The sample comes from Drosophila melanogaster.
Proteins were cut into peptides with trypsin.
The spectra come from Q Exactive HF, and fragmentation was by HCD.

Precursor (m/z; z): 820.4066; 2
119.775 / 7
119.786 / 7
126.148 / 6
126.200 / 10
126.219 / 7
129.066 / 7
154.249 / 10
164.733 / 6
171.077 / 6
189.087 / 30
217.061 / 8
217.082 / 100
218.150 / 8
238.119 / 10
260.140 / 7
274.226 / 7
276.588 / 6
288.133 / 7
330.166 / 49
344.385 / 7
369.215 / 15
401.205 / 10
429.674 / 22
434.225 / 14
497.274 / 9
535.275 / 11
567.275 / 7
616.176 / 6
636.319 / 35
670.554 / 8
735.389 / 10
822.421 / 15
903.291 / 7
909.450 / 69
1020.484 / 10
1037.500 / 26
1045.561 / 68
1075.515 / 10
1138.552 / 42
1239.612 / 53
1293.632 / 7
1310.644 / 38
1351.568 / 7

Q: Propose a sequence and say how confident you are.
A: {"SEIATTQSSVTTSEAK": "99%"}

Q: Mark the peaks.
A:
189.087  a(2)
217.082  b(2)
218.150  y(2)
330.166  b(3)
401.205  b(4)
434.225  y(4)
535.275  y(5)
636.319  y(6)
735.389  y(7)
822.421  y(8)
909.450  y(9)
1020.484  y(10)-17
1138.552  y(11)
1239.612  y(12)
1310.644  y(13)

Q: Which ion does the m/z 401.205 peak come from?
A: For m/z 401.205, the assignment is b(4): the first 4 residues (SEIA), charge 1+.